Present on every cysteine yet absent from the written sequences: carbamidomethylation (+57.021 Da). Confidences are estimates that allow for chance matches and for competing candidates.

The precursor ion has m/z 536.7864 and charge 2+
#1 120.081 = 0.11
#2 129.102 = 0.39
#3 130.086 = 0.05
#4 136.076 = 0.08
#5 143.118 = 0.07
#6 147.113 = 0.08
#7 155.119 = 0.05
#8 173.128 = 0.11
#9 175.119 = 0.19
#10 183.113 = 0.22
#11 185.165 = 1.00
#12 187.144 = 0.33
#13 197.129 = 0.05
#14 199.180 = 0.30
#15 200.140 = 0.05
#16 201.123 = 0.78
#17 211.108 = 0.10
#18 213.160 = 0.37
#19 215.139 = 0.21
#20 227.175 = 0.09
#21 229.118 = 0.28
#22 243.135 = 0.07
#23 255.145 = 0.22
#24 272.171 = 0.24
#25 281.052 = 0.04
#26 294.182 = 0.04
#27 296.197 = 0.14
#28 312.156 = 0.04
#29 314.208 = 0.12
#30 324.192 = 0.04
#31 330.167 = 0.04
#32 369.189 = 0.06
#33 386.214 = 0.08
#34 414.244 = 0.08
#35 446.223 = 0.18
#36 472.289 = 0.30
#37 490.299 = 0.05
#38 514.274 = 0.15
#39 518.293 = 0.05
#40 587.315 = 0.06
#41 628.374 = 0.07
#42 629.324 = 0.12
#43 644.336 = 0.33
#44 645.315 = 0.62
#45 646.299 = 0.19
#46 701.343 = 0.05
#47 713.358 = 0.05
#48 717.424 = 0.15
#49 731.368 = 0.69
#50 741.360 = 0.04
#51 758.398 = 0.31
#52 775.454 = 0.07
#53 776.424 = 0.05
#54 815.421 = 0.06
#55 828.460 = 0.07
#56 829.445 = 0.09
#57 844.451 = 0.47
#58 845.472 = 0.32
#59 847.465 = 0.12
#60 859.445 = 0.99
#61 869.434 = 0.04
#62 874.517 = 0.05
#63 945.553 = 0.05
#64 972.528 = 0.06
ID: EVLSGDSLPR
Confidence in the match: very high
Modified residues: none
Error: +2.1 ppm
Matched intensity: 32%
Taxon: Homo sapiens
Precursor neutral mass: 1071.558 Da
Marked peaks: y1 = 175.119, a2 = 201.123, b2-H2O = 211.108, b2 = 229.118, y2-NH3 = 255.145, y2 = 272.171, a3 = 314.208, b3-H2O = 324.192, y4 = 472.289, y5 = 587.315, y6 = 644.336, y7-H2O = 713.358, y7 = 731.368, y8 = 844.451

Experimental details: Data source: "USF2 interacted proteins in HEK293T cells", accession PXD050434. Source species: Homo sapiens. Conditions of this sample: strain: HEK293T; material: cells; genotype: overexpression of GFP-USF2; treatment: GFP-Trap pull-down (bait GFP-USF2); extract: GFP-Trap eluate. Protein cleavage by trypsin. The measurements used Orbitrap Exploris 240 as the mass spectrometer and HCD for fragmentation.